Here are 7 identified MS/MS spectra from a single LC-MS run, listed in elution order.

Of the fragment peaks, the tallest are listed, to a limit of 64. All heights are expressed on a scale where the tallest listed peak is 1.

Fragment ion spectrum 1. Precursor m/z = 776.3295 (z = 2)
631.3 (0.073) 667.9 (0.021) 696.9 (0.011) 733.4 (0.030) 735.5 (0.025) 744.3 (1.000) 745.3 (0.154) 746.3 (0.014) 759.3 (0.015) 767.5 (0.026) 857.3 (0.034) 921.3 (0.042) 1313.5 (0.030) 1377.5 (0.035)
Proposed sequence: (+229.16)-SNC(+125.05)M(+15.99)DC(+125.05)LDR
P(correct): 90%
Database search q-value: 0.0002
Order not shown by the fragments: S1-D5, C6-D8
Labelled peaks:
precursor-H2O++: 767.5
b5: 921.3
b8: 1377.5

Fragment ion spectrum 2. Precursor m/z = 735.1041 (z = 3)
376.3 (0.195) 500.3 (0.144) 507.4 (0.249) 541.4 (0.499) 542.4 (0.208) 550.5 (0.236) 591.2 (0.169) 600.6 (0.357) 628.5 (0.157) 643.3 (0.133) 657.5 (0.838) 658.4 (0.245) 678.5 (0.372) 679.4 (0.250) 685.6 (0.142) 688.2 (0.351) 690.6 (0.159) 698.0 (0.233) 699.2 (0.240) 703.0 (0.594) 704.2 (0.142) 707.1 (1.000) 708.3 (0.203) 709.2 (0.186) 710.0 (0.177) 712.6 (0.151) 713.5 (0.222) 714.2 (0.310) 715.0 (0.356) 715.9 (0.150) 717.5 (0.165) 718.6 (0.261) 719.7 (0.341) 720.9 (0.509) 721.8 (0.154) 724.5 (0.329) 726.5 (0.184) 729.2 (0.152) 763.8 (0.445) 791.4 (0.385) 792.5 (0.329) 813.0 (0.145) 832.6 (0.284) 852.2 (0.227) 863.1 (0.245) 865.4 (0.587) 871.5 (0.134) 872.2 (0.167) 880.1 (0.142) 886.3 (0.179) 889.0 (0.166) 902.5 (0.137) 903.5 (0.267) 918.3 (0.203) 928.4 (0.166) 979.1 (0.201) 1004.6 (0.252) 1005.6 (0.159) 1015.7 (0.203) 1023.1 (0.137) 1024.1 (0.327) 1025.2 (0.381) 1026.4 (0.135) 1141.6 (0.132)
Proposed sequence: (+229.16)-RLEGTNVTVNVLHPGIVR
P(correct): 99%
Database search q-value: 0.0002
Order not shown by the fragments: R1-E3, T5-V7, T8-V9, P14-R18
Labelled peaks:
b7++: 500.3
y5: 541.4
y5 M+1: 542.4
b9++: 600.6
b3: 628.5
b10++: 657.5
y6: 678.5
b4: 685.6
b11++: 707.1
precursor-H2O+++: 729.2
b12++: 763.8
y7: 791.4
y9: 1004.6
y9 M+1: 1005.6

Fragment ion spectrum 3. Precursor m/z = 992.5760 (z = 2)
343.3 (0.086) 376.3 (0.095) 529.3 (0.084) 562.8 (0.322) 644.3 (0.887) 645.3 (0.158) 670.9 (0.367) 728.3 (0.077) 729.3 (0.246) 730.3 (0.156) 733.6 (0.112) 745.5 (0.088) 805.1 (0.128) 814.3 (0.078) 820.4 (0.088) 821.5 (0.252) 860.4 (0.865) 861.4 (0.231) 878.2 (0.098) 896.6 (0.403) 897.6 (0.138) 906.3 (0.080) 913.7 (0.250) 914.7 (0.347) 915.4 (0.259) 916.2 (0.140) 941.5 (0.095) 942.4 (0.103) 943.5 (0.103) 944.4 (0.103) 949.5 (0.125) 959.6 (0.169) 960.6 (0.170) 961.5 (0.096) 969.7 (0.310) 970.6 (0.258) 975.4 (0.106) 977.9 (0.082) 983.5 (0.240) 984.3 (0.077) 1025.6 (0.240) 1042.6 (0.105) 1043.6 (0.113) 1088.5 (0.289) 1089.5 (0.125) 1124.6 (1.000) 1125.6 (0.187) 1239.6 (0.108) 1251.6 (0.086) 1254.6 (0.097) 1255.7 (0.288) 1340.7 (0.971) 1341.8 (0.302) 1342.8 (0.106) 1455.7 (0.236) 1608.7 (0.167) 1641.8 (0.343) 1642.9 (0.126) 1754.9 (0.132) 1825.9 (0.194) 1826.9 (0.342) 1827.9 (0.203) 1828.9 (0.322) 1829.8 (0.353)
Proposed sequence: (+229.16)-LWDTDVEYK(+229.16)K(+229.16)
P(correct): 99%
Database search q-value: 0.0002
Order not shown by the fragments: none
Labelled peaks:
b1: 343.3
y1: 376.3
b2: 529.3
y5++: 562.8
b3: 644.3
b3 M+1: 645.3
y7++: 670.9
y2: 733.6
b4: 745.5
b9++: 805.1
y9++: 821.5
b5: 860.4
b5 M+1: 861.4
y3: 896.6
y3 M+1: 897.6
b6-H2O: 941.5
b6: 959.6
precursor-H2O++: 983.5
y4: 1025.6
b7: 1088.5
b7 M+1: 1089.5
y5: 1124.6
y5 M+1: 1125.6
y6: 1239.6
b8: 1251.6
y7: 1340.7
y7 M+1: 1341.8
y8: 1455.7
b9: 1608.7
y9: 1641.8
y9 M+1: 1642.9

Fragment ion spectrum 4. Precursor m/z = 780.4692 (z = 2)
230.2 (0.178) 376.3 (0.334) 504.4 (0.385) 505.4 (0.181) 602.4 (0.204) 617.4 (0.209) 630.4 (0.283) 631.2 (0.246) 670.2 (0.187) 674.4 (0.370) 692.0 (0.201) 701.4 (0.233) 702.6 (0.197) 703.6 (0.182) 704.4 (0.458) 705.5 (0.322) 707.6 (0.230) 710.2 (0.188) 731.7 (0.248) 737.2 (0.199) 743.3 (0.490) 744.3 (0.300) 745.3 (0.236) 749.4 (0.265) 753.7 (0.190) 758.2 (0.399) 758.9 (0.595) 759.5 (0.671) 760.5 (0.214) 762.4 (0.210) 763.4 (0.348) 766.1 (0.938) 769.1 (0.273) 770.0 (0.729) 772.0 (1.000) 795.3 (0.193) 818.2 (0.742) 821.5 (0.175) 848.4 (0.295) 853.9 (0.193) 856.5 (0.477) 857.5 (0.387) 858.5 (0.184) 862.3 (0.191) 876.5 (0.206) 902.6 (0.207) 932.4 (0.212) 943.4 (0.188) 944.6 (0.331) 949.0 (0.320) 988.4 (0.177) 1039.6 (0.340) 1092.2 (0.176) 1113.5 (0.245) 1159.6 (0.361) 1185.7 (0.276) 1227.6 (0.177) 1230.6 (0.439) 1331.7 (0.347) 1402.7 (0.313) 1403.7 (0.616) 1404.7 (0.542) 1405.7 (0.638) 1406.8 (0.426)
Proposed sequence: (+229.16)-TAC(+125.05)ILSLQK(+229.16)
P(correct): 90%
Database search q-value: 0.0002
Order not shown by the fragments: T1-C3
Labelled peaks:
y1: 376.3
y2: 504.4
a3: 602.4
y3: 617.4
b3: 630.4
y4: 704.4
b4: 743.3
b4 M+1: 744.3
b5: 856.5
b6: 943.4

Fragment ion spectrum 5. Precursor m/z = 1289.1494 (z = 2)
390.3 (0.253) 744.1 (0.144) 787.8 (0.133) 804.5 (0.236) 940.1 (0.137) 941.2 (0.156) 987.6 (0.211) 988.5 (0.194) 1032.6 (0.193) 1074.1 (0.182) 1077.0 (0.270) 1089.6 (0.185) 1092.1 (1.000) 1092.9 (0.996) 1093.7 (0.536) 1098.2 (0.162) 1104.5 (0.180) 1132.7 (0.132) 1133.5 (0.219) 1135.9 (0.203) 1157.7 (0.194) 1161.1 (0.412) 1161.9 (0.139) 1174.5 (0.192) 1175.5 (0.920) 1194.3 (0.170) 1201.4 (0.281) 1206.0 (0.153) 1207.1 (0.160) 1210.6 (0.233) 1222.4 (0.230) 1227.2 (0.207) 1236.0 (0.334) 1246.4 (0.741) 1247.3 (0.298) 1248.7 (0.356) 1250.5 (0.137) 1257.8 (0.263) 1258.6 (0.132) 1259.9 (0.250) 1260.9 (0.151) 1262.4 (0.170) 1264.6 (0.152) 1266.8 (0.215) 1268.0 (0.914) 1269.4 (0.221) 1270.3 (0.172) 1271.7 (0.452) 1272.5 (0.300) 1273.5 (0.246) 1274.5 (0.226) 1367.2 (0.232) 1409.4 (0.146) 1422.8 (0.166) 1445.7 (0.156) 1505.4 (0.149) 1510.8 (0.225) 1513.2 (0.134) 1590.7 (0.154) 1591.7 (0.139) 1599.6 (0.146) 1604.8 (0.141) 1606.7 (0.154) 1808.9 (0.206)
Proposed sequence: (+229.16)-VASENSGLSTC(+125.05)TVGLWIDAGSR
P(correct): 90%
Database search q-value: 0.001
Order not shown by the fragments: V1-A2, S3-L8, S9-T10, T12-L15, W16-D18, A19-R22
Labelled peaks:
y4: 390.3
y7: 804.5
b8: 987.6
y20++: 1089.6
b10-H2O or y11-NH3: 1157.7
y11: 1174.5
b10: 1175.5
y14: 1590.7
y14 M+1: 1591.7

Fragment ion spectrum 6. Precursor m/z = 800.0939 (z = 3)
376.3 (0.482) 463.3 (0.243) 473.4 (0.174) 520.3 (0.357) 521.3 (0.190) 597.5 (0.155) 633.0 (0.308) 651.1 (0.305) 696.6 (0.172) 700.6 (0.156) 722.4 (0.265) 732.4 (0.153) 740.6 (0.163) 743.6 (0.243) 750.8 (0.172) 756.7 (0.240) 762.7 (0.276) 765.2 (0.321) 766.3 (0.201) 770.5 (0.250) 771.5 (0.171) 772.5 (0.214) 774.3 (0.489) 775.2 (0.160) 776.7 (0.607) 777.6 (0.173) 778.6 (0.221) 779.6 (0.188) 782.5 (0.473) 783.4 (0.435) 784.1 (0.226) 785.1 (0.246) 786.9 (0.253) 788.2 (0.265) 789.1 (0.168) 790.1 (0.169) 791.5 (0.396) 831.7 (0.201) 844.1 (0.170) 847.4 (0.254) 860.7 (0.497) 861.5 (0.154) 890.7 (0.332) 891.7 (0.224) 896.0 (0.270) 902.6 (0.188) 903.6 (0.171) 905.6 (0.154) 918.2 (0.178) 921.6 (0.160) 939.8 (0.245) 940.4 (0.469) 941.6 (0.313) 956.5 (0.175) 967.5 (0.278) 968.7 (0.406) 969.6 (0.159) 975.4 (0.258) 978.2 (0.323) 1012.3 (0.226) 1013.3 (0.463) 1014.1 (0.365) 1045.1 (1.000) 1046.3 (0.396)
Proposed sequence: (+229.16)-LFPNTMLFASEAC(+125.05)VGSK(+229.16)
P(correct): 90%
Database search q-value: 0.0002
Order not shown by the fragments: L1-F8, S10-A12
Labelled peaks:
y1: 376.3
y2: 463.3
y3: 520.3
b8++: 597.5
b9++: 633.0
b12++: 776.7
y5: 847.4
b13++: 890.7
b14++: 940.4
b15++: 968.7
b16++: 1012.3

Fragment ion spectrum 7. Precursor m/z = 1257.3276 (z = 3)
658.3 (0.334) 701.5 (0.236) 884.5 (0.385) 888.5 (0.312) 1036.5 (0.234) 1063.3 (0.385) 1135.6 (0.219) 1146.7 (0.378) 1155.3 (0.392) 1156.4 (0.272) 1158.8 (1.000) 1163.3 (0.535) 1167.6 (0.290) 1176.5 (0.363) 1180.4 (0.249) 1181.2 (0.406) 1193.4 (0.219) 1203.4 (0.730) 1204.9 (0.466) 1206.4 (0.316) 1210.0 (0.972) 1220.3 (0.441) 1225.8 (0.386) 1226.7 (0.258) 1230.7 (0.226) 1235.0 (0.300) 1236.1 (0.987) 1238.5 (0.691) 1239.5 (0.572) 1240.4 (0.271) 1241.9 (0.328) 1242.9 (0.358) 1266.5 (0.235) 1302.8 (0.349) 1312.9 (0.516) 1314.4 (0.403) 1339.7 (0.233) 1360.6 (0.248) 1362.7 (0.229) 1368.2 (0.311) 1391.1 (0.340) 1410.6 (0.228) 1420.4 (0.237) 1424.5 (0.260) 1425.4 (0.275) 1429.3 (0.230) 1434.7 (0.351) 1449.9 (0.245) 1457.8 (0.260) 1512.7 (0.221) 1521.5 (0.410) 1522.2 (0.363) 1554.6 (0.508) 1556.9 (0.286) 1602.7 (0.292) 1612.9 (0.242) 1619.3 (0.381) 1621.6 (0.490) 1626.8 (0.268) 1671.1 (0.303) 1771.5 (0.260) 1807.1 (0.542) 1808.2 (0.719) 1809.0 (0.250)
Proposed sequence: (+229.16)-SLVEASSSGVSVLSLC(+125.05)EK(+229.16)GDAMIMEETGK(+229.16)
P(correct): 99%
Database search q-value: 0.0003
Order not shown by the fragments: S1-L2, S11-L13, S14-L15, C16-E17, G19-D20, M24-E25, E26-K29
Labelled peaks:
b4: 658.3
a5: 701.5
y12++: 884.5
y7: 1036.5
y14++: 1063.3
b10: 1146.7
y16++: 1163.3
y8: 1167.6
b18++: 1180.4
y9: 1238.5
y9 M+1: 1239.5
b20++: 1266.5
y19++: 1312.9
y20++: 1362.7
b22++: 1368.2
y21++: 1391.1
y11: 1410.6
b23++: 1424.5
y22-H2O++: 1425.4
y22++: 1434.7
y24++: 1521.5
b25++: 1554.6
y25++: 1556.9
y26++: 1621.6
y27++: 1671.1

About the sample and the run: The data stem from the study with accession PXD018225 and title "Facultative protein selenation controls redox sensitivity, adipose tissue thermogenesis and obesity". The specimen is from Mus musculus. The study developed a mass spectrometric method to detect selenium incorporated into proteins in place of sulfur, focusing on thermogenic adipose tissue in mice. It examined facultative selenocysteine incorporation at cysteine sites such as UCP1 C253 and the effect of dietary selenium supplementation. Protease used: trypsin. MS instrument: LTQ Orbitrap Velos | fragmentation: CID. Low-resolution MS/MS; allow 0.5 m/z on fragment masses.